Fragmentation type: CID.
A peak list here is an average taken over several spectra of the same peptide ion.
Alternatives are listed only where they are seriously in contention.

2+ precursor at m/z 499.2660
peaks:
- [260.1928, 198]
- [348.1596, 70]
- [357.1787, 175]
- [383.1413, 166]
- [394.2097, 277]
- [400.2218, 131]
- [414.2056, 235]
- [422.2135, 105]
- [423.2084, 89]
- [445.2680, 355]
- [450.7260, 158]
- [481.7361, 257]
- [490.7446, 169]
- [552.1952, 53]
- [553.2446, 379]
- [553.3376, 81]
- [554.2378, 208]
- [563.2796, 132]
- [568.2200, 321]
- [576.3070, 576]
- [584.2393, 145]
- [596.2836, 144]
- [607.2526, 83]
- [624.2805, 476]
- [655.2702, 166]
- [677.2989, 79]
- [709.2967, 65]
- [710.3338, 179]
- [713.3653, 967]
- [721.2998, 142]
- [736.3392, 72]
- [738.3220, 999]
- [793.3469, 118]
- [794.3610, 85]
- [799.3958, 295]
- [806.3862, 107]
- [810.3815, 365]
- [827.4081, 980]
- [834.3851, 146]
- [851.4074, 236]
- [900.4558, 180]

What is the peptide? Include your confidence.
GINHMANLK (prob. 0.99)

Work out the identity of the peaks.
mz,ion
260.1928,y2
383.1413,NHM internal
394.2097,a4
414.2056,y7^2+
422.2135,b4
445.2680,y4
490.7446,parent-17^2+
553.2446,b5
576.3070,y5
596.2836,a6
607.2526,b6-17
624.2805,b6
710.3338,a7
713.3653,y6
721.2998,b7-17
738.3220,b7
810.3815,y7-17
827.4081,y7
834.3851,b8-17
851.4074,b8

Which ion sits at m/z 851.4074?
You are looking at b8 at m/z 851.4074, which corresponds to the first 8 residues (GINHMANL), charge 1+.

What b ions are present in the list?
b4, b5, b6, b7 and b8.